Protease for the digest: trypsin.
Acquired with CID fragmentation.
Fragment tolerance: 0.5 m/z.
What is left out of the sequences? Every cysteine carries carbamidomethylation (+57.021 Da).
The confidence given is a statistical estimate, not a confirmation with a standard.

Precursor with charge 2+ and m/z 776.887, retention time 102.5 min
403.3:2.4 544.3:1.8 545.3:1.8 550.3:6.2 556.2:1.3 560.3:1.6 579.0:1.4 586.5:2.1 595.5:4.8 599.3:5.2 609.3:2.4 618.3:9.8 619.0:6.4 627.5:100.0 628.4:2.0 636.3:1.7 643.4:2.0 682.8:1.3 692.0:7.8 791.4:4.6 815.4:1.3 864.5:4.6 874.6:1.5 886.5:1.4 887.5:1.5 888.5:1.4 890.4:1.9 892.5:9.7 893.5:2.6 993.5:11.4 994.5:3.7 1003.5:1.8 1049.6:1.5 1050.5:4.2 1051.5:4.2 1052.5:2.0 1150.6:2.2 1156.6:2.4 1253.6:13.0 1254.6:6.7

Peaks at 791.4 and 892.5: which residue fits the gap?
The observed gap, 101.1, agrees with the residue mass of threonine (T), 101.0.

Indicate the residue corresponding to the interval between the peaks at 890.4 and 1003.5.
They sit 113.1 apart, and that matches leucine or isoleucine (L/I) (residue mass 113.1).

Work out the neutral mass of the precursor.
The value is 1551.759 Da, the product of (m/z − 1.00728) and 2.

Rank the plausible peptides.
GLEPYTTQIM[Oxidation]IDR, very high

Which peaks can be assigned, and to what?
403.3 [y_3], 550.3 [y_4], 791.4 [y_6], 892.5 [y_7], 993.5 [y_8], 1156.6 [y_9], 1253.6 [y_10], 627.5 [y_10^2+], 692.0 [y_11^2+], 890.4 [b_8], 1003.5 [b_9], 1150.6 [b_10], 618.3 [y_10-H2O^2+], 893.5 [y_7 M+1], 994.5 [y_8 M+1], 1254.6 [y_10 M+1]

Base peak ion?
Ion: y_10^2+. m/z: 627.5. Corresponds to the last 10 residues (PYTTQIMIDR), charge 2+.